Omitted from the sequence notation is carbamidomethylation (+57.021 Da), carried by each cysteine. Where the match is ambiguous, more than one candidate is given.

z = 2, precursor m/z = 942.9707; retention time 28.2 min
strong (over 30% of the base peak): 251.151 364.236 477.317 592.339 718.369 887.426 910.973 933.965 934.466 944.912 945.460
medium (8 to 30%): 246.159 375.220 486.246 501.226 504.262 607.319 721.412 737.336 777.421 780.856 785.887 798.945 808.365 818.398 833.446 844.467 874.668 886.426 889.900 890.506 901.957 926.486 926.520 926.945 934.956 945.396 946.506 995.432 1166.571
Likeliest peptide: IHIIDQGLGM[+15.9949]TADEVEK
Match probability: 99%
Runners-up: n/a
Modified residues: oxidation on M10; Chemical formula: C80H133N21O29S; Calculated mass: 1883.9299 Da; Mass error: -1.6 ppm; Intensity explained: 46%; Cleavages seen: 9 of 16; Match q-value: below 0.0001; Stretches of unproven order: Q6-G7, G9-D13, V15-K17
Ion assignments: p-CH4SO²⁺ = 910.973, b4 = 477.317, b3 = 364.236, p-NH3²⁺ = 934.466, p-H2O²⁺ = 933.965, b5 = 592.339, b2 = 251.151, y4 = 504.262, y3 = 375.220, b7 = 777.421, y9 = 995.432, b8 = 890.506, y4-H2O = 486.246, y16²⁺ = 886.426

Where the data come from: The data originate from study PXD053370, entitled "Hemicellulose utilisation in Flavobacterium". organism=Flavobacterium sp. F52. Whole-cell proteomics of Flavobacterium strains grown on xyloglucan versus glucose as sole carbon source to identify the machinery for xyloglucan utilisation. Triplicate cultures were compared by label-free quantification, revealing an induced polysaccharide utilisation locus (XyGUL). Recorded for this sample: material: whole cells; medium: minimal A medium with glucose. The protease used was trypsin. Instrument of acquisition: Orbitrap Fusion.